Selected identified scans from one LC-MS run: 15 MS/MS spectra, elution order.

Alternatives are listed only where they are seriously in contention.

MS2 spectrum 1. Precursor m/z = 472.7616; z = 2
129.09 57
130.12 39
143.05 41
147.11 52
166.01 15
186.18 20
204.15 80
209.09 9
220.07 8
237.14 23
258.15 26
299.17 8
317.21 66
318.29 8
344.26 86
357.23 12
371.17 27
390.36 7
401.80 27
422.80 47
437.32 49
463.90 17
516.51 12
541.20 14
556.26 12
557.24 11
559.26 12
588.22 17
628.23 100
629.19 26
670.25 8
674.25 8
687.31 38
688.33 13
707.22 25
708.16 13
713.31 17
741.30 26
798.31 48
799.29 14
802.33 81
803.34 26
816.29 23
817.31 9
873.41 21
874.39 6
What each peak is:
- b6, 628.23
- y6^2, 344.26
- y7, 802.33
- y2, 204.15
- y3, 317.21
- y1-H2O, 129.09
- y1, 147.11
- y8^2, 437.32
- b8, 798.31
- b2, 143.05
- y6, 687.31
- y7^2, 401.80
- b7^2, 371.17
- b6 13C, 629.19
- b7, 741.30
- y7 13C, 803.34
- b3, 258.15
- y8, 873.41
- y5, 588.22
- parent-H2O^2, 463.90
- a7, 713.31
- b8 13C, 799.29
- y6 13C, 688.33
- b4, 357.23
- y3-H2O, 299.17
- y8 13C, 874.39
Match: AADVRDIGK
Conf.: 99%
Molecular formula: C39H69N13O14 | Error: -0.0 ppm | Order not shown by the fragments: R5-D6

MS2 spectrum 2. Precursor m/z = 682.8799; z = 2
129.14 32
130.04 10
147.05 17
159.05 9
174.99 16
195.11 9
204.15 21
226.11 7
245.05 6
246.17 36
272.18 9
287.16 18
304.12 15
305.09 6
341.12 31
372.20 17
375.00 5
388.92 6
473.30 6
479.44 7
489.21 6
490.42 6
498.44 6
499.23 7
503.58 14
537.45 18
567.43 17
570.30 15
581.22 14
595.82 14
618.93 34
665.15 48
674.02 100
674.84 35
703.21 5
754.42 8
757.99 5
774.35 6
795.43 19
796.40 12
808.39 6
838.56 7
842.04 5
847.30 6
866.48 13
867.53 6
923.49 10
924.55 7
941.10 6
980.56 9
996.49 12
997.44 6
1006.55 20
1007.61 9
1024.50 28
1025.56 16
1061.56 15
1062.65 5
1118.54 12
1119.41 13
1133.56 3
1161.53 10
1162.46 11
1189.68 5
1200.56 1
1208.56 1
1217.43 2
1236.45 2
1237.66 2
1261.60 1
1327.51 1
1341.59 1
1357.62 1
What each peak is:
- parent-H2O^2, 674.02
- y1-H2O, 129.14
- y3, 341.12
- b10, 1024.50
- y2, 204.15
- b10-H2O, 1006.55
- b7, 795.43
- b2-NH3, 287.16
- y1, 147.05
- b10 13C, 1025.56
- b2, 304.12
- y6, 570.30
- y11, 1061.56
- b8, 866.48
- a10, 996.49
- b7 13C, 796.40
- b9, 923.49
- b11, 1161.53
- b10-H2O 13C, 1007.61
- y8, 754.42
- y5, 499.23
- a8, 838.56
- y11 13C, 1062.65
- a11, 1133.56
Match: FRHGIAIAGTHGK
Conf.: 99%
Molecular formula: C61H97N21O15 | Error: -1.5 ppm | Order not shown by the fragments: F1-R2, H3-I5, A6-I7

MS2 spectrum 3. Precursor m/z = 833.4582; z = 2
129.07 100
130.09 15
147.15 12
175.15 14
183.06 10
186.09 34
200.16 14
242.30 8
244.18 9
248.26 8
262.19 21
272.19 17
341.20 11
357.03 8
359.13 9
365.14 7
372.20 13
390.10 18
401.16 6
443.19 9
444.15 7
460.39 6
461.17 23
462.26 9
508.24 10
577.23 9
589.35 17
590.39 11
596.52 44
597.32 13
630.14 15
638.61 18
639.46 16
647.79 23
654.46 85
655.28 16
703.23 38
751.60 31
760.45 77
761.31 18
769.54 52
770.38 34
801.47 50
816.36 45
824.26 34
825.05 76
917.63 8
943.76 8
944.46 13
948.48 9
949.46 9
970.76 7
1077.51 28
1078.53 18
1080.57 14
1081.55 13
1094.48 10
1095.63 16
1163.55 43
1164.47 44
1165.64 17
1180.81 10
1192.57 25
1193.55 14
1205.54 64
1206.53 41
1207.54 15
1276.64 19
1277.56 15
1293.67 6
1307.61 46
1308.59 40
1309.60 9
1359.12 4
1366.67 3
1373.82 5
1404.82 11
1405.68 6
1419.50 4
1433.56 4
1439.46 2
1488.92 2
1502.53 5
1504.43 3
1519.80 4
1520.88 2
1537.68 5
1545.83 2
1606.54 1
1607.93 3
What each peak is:
- y1-H2O, 129.07
- b11, 1307.61
- b7, 816.36
- b11 13C, 1308.59
- b6, 703.23
- parent-H2O^2, 824.26
- a4, 461.17
- y2, 262.19
- y11, 1276.64
- b3, 390.10
- y10^2, 589.35
- y11 13C, 1277.56
- b3-H2O, 372.20
- y1, 147.15
- b12, 1404.82
- y4-NH3, 443.19
- y3, 359.13
- b12 13C, 1405.68
- b13-NH3, 1502.53
- b13, 1519.80
- y12, 1439.46
- b13 13C, 1520.88
Match: ILYVVDLYLNTPDK
Conf.: 95%
Molecular formula: C79H124N16O23 | Error: -0.4 ppm | Order not shown by the fragments: V5-D6, Y8-T11

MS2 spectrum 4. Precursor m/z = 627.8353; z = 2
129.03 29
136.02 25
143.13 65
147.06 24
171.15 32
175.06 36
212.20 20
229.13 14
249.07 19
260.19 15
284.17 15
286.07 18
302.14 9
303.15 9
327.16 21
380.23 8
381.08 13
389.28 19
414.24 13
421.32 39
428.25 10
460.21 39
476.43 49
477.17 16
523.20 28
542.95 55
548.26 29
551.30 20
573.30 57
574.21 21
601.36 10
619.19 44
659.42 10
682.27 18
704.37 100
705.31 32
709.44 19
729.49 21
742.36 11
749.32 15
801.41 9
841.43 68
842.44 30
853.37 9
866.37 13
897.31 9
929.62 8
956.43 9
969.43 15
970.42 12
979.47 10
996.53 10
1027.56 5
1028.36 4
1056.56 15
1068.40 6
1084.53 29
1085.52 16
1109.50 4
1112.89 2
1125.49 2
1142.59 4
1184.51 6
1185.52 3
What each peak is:
- y6, 704.37
- y7, 841.43
- a2, 143.13
- y5, 573.30
- y9^2, 542.95
- parent-H2O^2, 619.19
- y4, 460.21
- y7^2, 421.32
- y1, 175.06
- y6 13C, 705.31
- b2, 171.15
- y7 13C, 842.44
- y9, 1084.53
- a5, 523.20
- y5 13C, 574.21
- b5, 551.30
- y3, 389.28
- b6, 682.27
- b3, 286.07
- y9 13C, 1085.52
- y8, 969.43
- b8, 866.37
- b4, 414.24
Match: GIDQHMLATLR
Conf.: 99%
Molecular formula: C53H91N17O16S | Error: +0.8 ppm | Order not shown by the fragments: G1-I2, T9-L10

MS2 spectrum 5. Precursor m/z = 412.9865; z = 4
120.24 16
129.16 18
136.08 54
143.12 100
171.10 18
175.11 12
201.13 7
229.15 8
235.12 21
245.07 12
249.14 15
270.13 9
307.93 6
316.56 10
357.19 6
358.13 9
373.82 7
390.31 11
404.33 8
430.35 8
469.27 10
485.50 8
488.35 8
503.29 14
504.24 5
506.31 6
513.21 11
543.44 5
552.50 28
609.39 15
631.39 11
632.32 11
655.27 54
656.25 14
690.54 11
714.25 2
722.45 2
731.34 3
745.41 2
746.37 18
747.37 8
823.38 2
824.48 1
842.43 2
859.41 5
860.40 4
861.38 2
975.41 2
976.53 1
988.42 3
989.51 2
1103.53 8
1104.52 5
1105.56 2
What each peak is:
- a2, 143.12
- imm. Y, 136.08
- y9^2, 552.50
- y1-H2O, 129.16
- b2, 171.10
- y6, 746.37
- y4, 503.29
- y5, 631.39
- y11^2, 690.54
- y3, 390.31
- b3, 270.13
- y9, 1103.53
- y7^2, 430.35
- y6 13C, 747.37
- y6^2, 373.82
- y7, 859.41
- y4 13C, 504.24
- y9-H2O^2, 543.44
- y9 13C, 1104.52
- y8, 988.42
- y8 13C, 989.51
Match: GIVYIDEIDKISRK
Conf.: 99%
Molecular formula: C74H125N19O23 | Error: -1.6 ppm | Order not shown by the fragments: G1-I2, Y4-I5, S12-K14

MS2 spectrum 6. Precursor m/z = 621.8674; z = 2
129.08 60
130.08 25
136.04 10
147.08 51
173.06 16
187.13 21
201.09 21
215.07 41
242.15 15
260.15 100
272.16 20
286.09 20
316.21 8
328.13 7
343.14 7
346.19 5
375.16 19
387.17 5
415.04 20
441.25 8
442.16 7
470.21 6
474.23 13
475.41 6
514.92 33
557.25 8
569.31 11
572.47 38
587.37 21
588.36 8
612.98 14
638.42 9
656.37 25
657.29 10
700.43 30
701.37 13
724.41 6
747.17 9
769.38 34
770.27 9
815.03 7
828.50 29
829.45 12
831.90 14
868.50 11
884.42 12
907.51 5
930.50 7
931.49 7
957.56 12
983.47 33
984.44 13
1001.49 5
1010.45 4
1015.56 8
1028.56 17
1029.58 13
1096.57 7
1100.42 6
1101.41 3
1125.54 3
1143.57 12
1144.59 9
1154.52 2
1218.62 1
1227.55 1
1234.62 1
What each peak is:
- y2, 260.15
- y1-H2O, 129.08
- y1, 147.08
- b2, 215.07
- y10^2, 572.47
- b7, 769.38
- b9, 983.47
- y9^2, 514.92
- y6, 700.43
- y7, 828.50
- b6, 656.37
- a2, 187.13
- y5, 587.37
- b4 or y7^2, 415.04
- b3, 286.09
- b5^2, 272.16
- y3, 375.16
- y9, 1028.56
- y2-H2O, 242.15
- parent-H2O^2, 612.98
- y9 13C, 1029.58
- b9 13C, 984.44
- y4, 474.23
- y6 13C, 701.37
- y7 13C, 829.45
- y8, 957.56
- y10, 1143.57
- b8, 868.50
- y5-H2O, 569.31
- b6 13C, 657.29
- y10 13C, 1144.59
- b7 13C, 770.27
- y5 13C, 588.36
- b10, 1096.57
- y8-H2O^2, 470.21
- a4, 387.17
- y9-H2O, 1010.45
- y10-H2O, 1125.54
Match: VDAEKLLVDLK
Conf.: 99%
Molecular formula: C56H99N13O18 | Error: -2.3 ppm | Order not shown by the fragments: none

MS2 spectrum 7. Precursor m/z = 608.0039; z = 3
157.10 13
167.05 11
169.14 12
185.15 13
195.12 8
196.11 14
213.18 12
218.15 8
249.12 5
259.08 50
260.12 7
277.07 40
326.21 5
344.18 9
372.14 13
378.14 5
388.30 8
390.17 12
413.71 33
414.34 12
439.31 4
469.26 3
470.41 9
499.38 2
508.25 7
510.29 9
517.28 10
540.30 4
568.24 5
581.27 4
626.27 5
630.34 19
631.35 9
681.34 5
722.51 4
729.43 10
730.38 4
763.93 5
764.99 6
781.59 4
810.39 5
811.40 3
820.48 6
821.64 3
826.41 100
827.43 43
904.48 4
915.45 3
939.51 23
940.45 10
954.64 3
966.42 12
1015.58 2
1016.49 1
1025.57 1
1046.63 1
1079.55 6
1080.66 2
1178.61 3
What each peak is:
- y4^2 or b5^2, 259.08
- y5, 630.34
- y3-NH3 or y6^2, 372.14
- y4, 517.28
- y5 13C, 631.35
- y3^2, 195.12
- b10, 1079.55
- b10^2, 540.30
- y4-H2O, 499.38
- b10 13C, 1080.66
Match: DTLSVPTVEHIIQELK
Conf.: 85%
Molecular formula: C81H136N20O27 | Error: +0.8 ppm | Order not shown by the fragments: D1-H10, E14-K16

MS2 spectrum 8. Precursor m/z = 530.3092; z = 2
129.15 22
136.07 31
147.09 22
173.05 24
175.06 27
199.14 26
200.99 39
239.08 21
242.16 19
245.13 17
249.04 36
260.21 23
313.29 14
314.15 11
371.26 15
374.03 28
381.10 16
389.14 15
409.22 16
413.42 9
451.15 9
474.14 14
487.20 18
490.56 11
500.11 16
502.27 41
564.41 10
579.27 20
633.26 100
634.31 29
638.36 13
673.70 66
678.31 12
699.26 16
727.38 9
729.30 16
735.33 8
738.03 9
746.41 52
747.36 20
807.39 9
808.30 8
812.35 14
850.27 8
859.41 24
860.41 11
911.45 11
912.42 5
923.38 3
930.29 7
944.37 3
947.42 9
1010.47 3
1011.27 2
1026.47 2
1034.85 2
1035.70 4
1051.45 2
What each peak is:
- y5, 633.26
- y6, 746.41
- y4, 502.27
- b2, 200.99
- y5 13C, 634.31
- a2, 173.05
- y7, 859.41
- y2, 260.21
- y1-H2O, 129.15
- y1, 147.09
- y6 13C, 747.36
- y2-H2O, 242.16
- b4-H2O, 409.22
- y3-H2O, 371.26
- y3, 389.14
- b3, 314.15
- y7 13C, 860.41
Match: EALIMLEIK
Conf.: 99%
Molecular formula: C48H86N10O14S | Error: -0.7 ppm | Order not shown by the fragments: E1-A2

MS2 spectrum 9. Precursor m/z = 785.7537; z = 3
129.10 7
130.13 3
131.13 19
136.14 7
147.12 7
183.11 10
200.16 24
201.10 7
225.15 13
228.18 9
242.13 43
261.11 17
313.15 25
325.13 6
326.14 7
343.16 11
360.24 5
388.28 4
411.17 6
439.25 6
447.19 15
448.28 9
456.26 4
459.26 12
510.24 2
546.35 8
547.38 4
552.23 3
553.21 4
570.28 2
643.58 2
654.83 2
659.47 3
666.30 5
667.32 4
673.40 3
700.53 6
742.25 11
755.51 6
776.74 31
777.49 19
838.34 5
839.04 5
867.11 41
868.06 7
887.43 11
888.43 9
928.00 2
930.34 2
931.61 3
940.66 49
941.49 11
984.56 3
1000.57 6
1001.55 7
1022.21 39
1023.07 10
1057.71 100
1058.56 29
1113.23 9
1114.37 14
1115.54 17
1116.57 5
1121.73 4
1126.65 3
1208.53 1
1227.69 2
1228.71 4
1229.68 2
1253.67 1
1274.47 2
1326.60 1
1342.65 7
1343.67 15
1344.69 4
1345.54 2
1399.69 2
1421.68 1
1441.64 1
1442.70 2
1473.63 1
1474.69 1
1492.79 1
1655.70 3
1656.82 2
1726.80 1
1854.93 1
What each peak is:
- y18^2, 1057.71
- y16^2, 940.66
- b2, 242.13
- y15^2, 867.11
- y17^2, 1022.21
- b3, 313.15
- b13^2, 777.49
- b2-NH3, 225.15
- y4, 459.26
- y19-H2O^3, 742.25
- y1, 147.12
- y1-H2O, 129.10
- imm. Y, 136.14
- y12^2, 700.53
- y14^2, 838.34
- y19^2, 1121.73
- y3, 388.28
- y6, 673.40
- b17^2, 984.56
- y16-H2O^2, 931.61
- y8, 930.34
- y10-H2O^2, 570.28
- y11^2, 643.58
- y12, 1399.69
Match: LQAYFGYLNQARQETIAQLK
Conf.: 99%
Molecular formula: C107H167N29O31 | Error: +0.4 ppm | Order not shown by the fragments: Y7-L8, Q10-R12, T15-I16, Q18-L19

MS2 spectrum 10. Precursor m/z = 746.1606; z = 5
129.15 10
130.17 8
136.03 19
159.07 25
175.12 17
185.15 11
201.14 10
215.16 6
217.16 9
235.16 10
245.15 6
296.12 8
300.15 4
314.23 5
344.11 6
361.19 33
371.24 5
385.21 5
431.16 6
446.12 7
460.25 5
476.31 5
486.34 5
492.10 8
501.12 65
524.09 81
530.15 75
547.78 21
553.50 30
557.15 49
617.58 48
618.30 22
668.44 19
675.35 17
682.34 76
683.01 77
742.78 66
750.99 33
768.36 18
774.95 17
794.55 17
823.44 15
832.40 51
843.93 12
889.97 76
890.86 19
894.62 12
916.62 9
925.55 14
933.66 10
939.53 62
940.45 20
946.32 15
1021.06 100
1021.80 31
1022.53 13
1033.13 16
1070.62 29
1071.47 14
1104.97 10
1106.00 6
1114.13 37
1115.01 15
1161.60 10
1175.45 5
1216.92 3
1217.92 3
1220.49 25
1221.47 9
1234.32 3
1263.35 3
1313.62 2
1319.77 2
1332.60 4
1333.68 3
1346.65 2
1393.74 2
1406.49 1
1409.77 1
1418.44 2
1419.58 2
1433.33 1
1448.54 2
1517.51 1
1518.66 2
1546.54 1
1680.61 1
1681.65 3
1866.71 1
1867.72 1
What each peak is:
- y16^2, 1021.06
- y14^2, 889.97
- b6, 682.34
- parent-H2O^5, 742.78
- y15^2, 939.53
- b16^3, 617.58
- y18^2, 1114.13
- y3, 361.19
- b13^2, 750.99
- b25^3, 1021.80
- b5, 553.50
- y17^2, 1070.62
- imm. W, 159.07
- imm. Y, 136.03
- y12^2, 768.36
- y1, 175.12
- y11^2 or y16-H2O^3, 675.35
- b14^2, 794.55
- b15^2, 843.93
- b2, 185.15
- y18-H2O^2, 1104.97
- b16-H2O^2, 916.62
- y3-NH3, 344.11
- y8^2, 460.25
- y4, 476.31
- y11-NH3, 1332.60
- y11-NH3 13C, 1333.68
- y10, 1234.32
- y12-NH3, 1518.66
Match: ALRPDEDRLSPLHSVYVDQWDWERVMGDGER
Conf.: 99%
Molecular formula: C162H244N48O52S | Error: +0.6 ppm | Order not shown by the fragments: A1-L2, R3-D5, D7-H13, D18-Q19, W20-D21, W22-E23, R24-V25, M26-G27, G29-E30

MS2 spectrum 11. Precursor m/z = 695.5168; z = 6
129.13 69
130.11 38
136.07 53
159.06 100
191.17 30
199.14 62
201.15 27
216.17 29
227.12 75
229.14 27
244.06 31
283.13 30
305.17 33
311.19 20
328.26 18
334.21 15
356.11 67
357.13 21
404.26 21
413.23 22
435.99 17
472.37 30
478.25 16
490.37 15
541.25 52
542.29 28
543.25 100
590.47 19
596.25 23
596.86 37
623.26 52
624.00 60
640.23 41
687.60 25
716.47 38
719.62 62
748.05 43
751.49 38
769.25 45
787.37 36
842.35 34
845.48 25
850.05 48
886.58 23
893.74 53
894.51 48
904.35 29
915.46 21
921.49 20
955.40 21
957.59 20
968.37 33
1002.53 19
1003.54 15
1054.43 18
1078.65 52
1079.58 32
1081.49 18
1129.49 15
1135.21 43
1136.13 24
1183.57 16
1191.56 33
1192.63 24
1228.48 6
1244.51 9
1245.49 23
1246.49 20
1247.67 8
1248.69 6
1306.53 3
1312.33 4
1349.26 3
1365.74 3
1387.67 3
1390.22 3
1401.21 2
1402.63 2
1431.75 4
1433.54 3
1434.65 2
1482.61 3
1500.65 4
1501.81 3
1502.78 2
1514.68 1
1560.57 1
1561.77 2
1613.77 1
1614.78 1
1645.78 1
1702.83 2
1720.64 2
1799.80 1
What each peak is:
- imm. W, 159.06
- y1-H2O, 129.13
- b19^3, 719.62
- y16^2, 893.74
- imm. Y, 136.07
- y5, 541.25
- b19^2, 1078.65
- y12^2 or y6-NH3, 623.26
- b7, 769.25
- b20^2, 1135.21
- y6, 640.23
- y13^2, 716.47
- y7, 787.37
- y3, 305.17
- b21^2, 1191.56
- b17^2, 968.37
- b16^2, 904.35
- b2, 229.14
- a2 or y2-NH3, 201.15
- y15^2, 845.48
- y12, 1245.49
- y4, 404.26
- y8, 915.46
- y12 13C, 1246.49
- y9, 1002.53
- y9 13C, 1003.54
- y12-NH3, 1228.48
- y13, 1431.75
- y14, 1560.57
Match: IDKPEADPDRVKNELSQYGILPEEWGGESQFVHVSAK
Conf.: 99%
Molecular formula: C185H283N49O61 | Error: +0.5 ppm | Order not shown by the fragments: I1-D2, K3-D7, P8-S16, Y18-G19, G26-E28, S35-K37

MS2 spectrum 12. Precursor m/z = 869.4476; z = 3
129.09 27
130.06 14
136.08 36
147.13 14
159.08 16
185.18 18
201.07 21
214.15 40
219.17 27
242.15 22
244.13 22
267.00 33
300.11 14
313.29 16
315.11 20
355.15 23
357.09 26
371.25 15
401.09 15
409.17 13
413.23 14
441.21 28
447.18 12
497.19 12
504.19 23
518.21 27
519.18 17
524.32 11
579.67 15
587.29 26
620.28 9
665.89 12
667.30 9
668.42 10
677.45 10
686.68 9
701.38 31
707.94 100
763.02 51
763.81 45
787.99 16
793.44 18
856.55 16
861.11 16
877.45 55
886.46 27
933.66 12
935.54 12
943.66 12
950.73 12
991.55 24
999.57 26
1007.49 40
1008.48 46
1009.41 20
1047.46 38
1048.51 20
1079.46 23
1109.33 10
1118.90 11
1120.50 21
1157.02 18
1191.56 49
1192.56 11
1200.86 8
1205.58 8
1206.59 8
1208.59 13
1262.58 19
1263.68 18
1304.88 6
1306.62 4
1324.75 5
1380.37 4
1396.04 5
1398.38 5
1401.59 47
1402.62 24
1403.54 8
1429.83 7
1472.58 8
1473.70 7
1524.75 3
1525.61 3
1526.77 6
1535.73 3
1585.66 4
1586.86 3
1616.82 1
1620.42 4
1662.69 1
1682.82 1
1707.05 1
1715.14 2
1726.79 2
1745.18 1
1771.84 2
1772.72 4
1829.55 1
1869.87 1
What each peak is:
- y16-H2O^2, 877.45
- y12, 1401.59
- y9, 1047.46
- imm. Y, 136.08
- a2, 267.00
- y12^2, 701.38
- y16^2, 886.46
- y1-H2O, 129.09
- y5, 587.29
- y18^2, 999.57
- y12 13C, 1402.62
- y2-NH3, 244.13
- y9 13C, 1048.51
- y14^2, 793.44
- y21^2, 1157.02
- y3-H2O, 371.25
- y1, 147.13
- b3, 409.17
- y9^2, 524.32
- b20^2, 1109.33
- y13, 1472.58
- b11, 1205.58
- y13 13C, 1473.70
- y14, 1585.66
- y14 13C, 1586.86
- y16, 1771.84
Match: YMNSLLIGELAPEQPSFEPTKNK
Conf.: 99%
Molecular formula: C117H184N28O37S | Error: +4.3 ppm | Order not shown by the fragments: Y1-M2, S4-L5, G8-E9, P12-Q14, P15-E18, P19-T20, K21-N22

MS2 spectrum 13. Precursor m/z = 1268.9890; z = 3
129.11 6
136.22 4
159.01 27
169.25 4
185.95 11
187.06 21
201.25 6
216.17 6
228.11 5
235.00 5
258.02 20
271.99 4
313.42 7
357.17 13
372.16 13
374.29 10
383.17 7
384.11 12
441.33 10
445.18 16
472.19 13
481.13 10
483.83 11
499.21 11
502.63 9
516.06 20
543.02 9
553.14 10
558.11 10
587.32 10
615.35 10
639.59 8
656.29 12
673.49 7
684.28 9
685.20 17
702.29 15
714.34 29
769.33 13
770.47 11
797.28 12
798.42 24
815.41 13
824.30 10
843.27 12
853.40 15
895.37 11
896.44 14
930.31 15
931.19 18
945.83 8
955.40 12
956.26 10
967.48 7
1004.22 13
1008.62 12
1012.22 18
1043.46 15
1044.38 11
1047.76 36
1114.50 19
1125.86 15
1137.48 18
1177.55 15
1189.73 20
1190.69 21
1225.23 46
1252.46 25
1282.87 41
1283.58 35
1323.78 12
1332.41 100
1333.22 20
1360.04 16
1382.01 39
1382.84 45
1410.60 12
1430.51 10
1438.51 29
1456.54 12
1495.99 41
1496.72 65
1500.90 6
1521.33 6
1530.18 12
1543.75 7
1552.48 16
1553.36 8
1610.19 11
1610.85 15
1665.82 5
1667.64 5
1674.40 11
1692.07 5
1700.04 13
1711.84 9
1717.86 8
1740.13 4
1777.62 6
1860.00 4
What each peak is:
- y25^2, 1332.41
- y23^2, 1225.23
- y28^2, 1495.99
- y24^2, 1282.87
- y26^2, 1382.01
- y19^2, 1047.76
- y27^2, 1438.51
- y6, 714.34
- a2, 159.01
- b2, 187.06
- b3, 258.02
- y22^2, 1189.73
- y10, 1114.50
- y18^2, 1012.22
- b7-NH3, 685.20
- y29^2, 1552.48
- b10, 1043.46
- b9, 930.31
- b7, 702.29
- b4, 372.16
- b8, 815.41
- y3-NH3, 357.17
- b8-H2O, 797.28
- y13, 1456.54
- b14-NH3, 1410.60
- b10 13C, 1044.38
- y30^2, 1610.19
- y3, 374.29
- y5, 615.35
- b6, 587.32
- b17, 1711.84
- b7-H2O, 684.28
- y32^2, 1717.86
- y1-H2O, 129.11
- y2-H2O, 228.11
- y17, 1860.00
Match: SVANSQDIDLVVDANAVAYNSSDVKDITADVLKQVK
Conf.: 99%
Molecular formula: C163H270N44O60 | Error: +0.6 ppm | Order not shown by the fragments: S1-V2, S5-Q6, N15-V17, N20-D23, V24-D26, I27-D30, L32-K33, Q34-K36

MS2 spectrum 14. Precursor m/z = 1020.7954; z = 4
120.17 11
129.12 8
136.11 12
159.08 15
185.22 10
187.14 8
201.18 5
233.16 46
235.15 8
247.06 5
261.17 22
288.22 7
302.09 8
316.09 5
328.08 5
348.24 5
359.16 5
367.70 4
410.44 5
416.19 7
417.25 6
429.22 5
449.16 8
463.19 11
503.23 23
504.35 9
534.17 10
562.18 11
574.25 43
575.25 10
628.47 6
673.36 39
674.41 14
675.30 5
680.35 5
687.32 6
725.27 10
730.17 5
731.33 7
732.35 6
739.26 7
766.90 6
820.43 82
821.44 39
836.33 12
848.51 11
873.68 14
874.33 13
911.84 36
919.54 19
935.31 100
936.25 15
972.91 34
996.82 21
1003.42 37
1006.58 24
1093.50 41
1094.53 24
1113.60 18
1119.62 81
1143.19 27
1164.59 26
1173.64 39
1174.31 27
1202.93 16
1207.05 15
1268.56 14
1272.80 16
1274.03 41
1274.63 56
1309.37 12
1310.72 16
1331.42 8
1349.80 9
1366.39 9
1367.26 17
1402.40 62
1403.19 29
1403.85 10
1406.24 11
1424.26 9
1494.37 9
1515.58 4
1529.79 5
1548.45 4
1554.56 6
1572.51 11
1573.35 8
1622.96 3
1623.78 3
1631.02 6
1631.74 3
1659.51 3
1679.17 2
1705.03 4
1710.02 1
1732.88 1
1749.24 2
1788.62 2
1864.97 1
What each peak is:
- b25^3, 935.31
- y7, 820.43
- y31^3, 1119.62
- b25^2, 1402.40
- a2, 233.16
- y5, 574.25
- y35^3, 1274.03
- y10, 1093.50
- y6, 673.36
- y7 13C, 821.44
- y32^3, 1173.64
- b24^3, 911.84
- b26^3, 972.91
- y11, 1164.59
- y9, 1006.58
- y10 13C, 1094.53
- y4, 503.23
- b2, 261.17
- b27^3, 996.82
- y8, 919.54
- y6 13C, 674.41
- b22^3, 836.33
- y24^2, 1309.37
- imm. Y, 136.11
- y26^2, 1406.24
- b4, 463.19
- b5, 562.18
- y29^2 or b29-H2O^2, 1572.51
- y5 13C, 575.25
- b6, 725.27
- y4 13C, 504.35
- b27^2, 1494.37
- y3, 416.19
- y14^2, 731.33
- y2, 288.22
- b30^2, 1631.02
- b3, 348.24
Match: FLSDVYPDGFKGHTLTLSERNQLLAIASSVFVASQLR
Conf.: 99%
Molecular formula: C185H291N49O55 | Error: +1.1 ppm | Order not shown by the fragments: F1-L2, P7-K11, G12-H13, T14-Q22, L36-R37

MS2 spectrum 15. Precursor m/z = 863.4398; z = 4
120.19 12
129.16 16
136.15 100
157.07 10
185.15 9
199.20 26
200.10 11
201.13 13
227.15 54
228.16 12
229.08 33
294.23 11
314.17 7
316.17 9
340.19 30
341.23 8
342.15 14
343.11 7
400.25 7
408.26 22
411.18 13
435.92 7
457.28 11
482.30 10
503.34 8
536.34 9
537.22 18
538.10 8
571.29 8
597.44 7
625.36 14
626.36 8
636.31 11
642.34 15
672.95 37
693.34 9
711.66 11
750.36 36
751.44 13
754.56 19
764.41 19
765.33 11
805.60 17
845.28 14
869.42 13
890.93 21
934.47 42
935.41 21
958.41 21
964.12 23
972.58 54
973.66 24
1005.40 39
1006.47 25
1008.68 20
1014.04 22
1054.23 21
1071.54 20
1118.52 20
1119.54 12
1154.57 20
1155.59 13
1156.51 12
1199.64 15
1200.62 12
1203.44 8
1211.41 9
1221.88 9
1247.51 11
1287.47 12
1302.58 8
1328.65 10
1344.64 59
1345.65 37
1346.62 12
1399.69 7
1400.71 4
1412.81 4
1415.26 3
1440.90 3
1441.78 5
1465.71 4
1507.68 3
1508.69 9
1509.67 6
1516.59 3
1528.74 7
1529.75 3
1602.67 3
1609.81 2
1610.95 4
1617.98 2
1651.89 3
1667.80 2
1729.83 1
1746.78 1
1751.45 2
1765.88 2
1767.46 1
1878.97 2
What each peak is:
- imm. Y, 136.15
- y12, 1344.64
- b17^2, 972.58
- y8, 934.47
- y9, 1005.40
- y12 13C, 1345.65
- y12^2, 672.95
- y6, 750.36
- b2, 229.08
- y9 13C, 1006.47
- y3, 408.26
- b18^2, 1054.23
- b16^2, 890.93
- y8 13C, 935.41
- y10, 1118.52
- y13^2, 754.56
- y4, 537.22
- b14^2, 805.60
- y1-H2O, 129.16
- b6, 642.34
- b3, 342.15
- a2, 201.13
- y6 13C, 751.44
- imm. F, 120.19
- y10 13C, 1119.54
- y2, 294.23
- y11, 1247.51
- y5, 636.31
- b4, 457.28
- b13, 1508.69
- y4 13C, 538.10
- b5, 571.29
- y9^2, 503.34
- a3, 314.17
- b8^2, 435.92
- b13 13C, 1509.67
- y25^2, 1440.90
- y13, 1507.68
- b14, 1609.81
Match: NNLDNAVEQLRQITGNYYPELAALNVENFK
Conf.: 99%
Molecular formula: C152H236N42O50 | Error: +2.5 ppm | Order not shown by the fragments: V7-E8, Q9-I13, G15-N16, A23-L24, F29-K30

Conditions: The protein sample was treated with trypsin for digestion. Precursors were fragmented using HCD; instrument: Orbitrap Fusion. Fragment m/z values are accurate only to about 0.5.